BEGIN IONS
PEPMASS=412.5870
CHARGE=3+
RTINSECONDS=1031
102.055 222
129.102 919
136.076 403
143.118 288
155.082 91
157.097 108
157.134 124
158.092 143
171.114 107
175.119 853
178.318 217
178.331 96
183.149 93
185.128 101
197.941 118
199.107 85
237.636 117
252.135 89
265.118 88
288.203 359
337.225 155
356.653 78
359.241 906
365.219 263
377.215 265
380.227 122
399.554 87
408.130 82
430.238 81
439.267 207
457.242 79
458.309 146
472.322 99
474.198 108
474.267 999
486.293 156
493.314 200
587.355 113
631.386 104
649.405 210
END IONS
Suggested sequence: GVKPGPILPTTR
Assignment confidence: 99%
Alternative assignments: -
Modifications: none
Elemental formula: C56H98N16O15
Bond coverage: 6 of 11
Ion assignments:
474.267	y4+
129.102	a2+
175.119	y1+
377.215	y3+
365.219	b4-NH3+
649.405	b7+
439.267	b5+
158.092	y1-NH3+
380.227	internal KPGP
237.636	y4++
587.355	y5+
157.097	b2+
171.114	internal PT-CO
631.386	b7-H2O+
155.082	internal PG
252.135	internal PGP
199.107	internal PT
457.242	y4-NH3+

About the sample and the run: Species sampled: Xenopus laevis. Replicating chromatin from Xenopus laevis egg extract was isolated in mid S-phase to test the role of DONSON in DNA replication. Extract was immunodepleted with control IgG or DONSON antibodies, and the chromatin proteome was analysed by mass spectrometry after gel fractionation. Sample details: material: egg extract replicating chromatin; fraction: band 09. Digestion protease: trypsin. Acquired on Orbitrap Fusion Lumos.